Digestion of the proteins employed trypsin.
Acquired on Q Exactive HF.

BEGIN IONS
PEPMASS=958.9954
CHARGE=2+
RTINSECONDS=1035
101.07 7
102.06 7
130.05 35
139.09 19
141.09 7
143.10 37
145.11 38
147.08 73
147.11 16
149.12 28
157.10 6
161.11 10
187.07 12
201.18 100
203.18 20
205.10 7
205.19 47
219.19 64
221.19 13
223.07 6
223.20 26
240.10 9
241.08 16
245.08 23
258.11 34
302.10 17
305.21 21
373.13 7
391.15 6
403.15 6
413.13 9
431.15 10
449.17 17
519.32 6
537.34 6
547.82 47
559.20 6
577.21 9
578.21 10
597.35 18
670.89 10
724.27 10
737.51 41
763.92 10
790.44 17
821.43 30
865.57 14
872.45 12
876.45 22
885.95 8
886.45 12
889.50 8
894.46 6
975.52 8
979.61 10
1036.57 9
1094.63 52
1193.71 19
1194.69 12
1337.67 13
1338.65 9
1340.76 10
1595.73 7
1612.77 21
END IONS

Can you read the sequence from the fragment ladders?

The uncharged mass of the precursor at m/z 958.9954 (2+) is 1915.976 Da.

y ions in order from the C-terminus, measured from water plus a proton (19.018):
y1 147.08: +128.06 = Q
y3 391.15: +244.07 = a gap that fits D + E, or M(+15.99) + P (order open)
y ion 577.21: +186.06 = a gap that fits W, or A + D, or E + G (order open)
y ion 724.27: +147.06 = F
Intact peptide (MH+) less the final y ion: 1192.71 = a gap, left open

The b-ion series, read from the N-terminus, with a start of 1.007 (one proton):
b1 737.51: +736.50 = K(+304.21) with the terminal +304.21
b2 865.57: +128.06 = Q
b3 979.61: +114.04 = N
b4 1094.63: +115.02 = D
b5 1193.71: +99.08 = V

These singly charged ions give only part of the sequence: [iTRAQ8plex]-K[iTRAQ8plex]QNDVF[gap 186.06][gap 244.07]Q.

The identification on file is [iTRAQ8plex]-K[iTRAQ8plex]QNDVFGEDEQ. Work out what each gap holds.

GE accounts for the 186.06 gap (calc. 186.064).
DE accounts for the 244.07 gap (calc. 244.070).
The whole peptide comes to 1915.974 Da, against 1915.976 measured.

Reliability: 0.99
Peak labels:
  101.07 imm Q
  102.06 imm E
  130.05 y1-NH3+
  147.08 y1+
  258.11 y2-H2O+
  302.10 internal GED
  305.21 whole tag
  373.13 y3-H2O+
  391.15 y3+
  449.17 internal FGED
  559.20 y5-H2O+
  577.21 y5+
  597.35 b5++
  670.89 b6++
  724.27 y6+
  737.51 b1+
  763.92 b8++
  821.43 b9++
  865.57 b2+
  885.95 b10++
  886.45 b10++ isotope
  979.61 b3+
  1094.63 b4+
  1193.71 b5+
  1340.76 b6+